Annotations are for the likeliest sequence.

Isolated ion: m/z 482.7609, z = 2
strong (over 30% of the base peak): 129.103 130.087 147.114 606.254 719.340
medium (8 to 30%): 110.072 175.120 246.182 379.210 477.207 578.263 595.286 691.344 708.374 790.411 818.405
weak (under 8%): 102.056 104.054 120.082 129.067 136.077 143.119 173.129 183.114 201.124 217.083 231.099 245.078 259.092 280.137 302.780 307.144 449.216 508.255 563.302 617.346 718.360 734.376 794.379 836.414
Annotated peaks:
  102.056 imm. E
  129.103 y(1)-18
  130.087 y(1)-17
  136.077 imm. Y
  147.114 y(1)
  231.099 int. EE-28
  246.182 y(2)
  259.092 int. EE
  449.216 a(3)
  477.207 b(3)
  578.263 a(4)
  606.254 b(4)
  691.344 a(5)
  719.340 b(5)
  790.411 a(6)
  818.405 b(6)
Top hit: (fo)-RYEEIVK
Estimated probability: 75%
Not ruled out: none close
Neutral mass: 963.507 Da

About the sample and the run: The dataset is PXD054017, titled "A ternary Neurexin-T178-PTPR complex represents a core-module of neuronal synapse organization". The study covers Mus musculus and Rattus norvegicus. Proteins were subjected to digestion with trypsin. Fragmentation: HCD.